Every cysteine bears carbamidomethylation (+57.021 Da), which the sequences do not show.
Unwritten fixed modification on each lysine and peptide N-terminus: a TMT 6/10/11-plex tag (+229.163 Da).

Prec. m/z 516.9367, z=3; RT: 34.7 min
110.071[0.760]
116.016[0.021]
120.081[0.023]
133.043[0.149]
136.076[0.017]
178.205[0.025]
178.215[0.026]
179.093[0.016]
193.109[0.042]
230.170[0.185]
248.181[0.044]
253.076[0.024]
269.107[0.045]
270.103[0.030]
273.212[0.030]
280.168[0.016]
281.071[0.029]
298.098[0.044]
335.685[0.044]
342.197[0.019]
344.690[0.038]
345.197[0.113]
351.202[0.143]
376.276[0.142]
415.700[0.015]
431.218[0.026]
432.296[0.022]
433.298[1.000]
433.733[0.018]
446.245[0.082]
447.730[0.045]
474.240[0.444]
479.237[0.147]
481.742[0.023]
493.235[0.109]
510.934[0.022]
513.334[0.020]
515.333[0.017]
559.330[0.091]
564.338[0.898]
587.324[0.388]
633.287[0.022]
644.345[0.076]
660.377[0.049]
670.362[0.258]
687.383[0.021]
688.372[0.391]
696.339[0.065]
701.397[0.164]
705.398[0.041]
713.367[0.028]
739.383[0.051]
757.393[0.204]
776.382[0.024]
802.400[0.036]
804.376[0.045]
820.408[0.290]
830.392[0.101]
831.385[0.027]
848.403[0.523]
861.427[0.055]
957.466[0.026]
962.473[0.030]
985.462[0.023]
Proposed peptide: DEITCHMGK 0.99
Elemental formula: C59[13C]8H111N15[15N]2O20S2; Calculated monoisotopic mass: 1547.7842 Da; Precursor mass error: +2.6 ppm; Explained intensity: 83%; Bond coverage: 8 of 8; Protein match: Sushi domain-containing protein (CFH, A0ABI7ZF47); Position in protein: 918-926; Observed mass: 1547.788 Da
Explained peaks: {"376.28": "y1", "433.30": "y2", "564.34": "y3", "701.40": "y4", "351.20": "y4(2+)", "861.43": "y5", "431.22": "y5(2+)", "962.47": "y6", "481.74": "y6(2+)", "345.20": "b1", "474.24": "b2", "587.32": "b3", "688.37": "b4", "848.40": "b5", "985.46": "b6", "493.24": "b6(2+)", "670.36": "b4-H2O", "830.39": "b5-H2O", "446.25": "a2", "559.33": "a3", "660.38": "a4", "820.41": "a5", "957.47": "a6", "510.93": "prec-H2O(3+)", "269.11": "internal HM", "270.10": "internal CH-CO", "298.10": "internal CH", "110.07": "imm(H)", "133.04": "imm(C(cam))", "230.17": "cleaved tag"}

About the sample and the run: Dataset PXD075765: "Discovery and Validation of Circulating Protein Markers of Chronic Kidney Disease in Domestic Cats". Species of origin: Felis catus. The digestion used trypsin. The mass spectrometer used for acquisition was Orbitrap Fusion Lumos.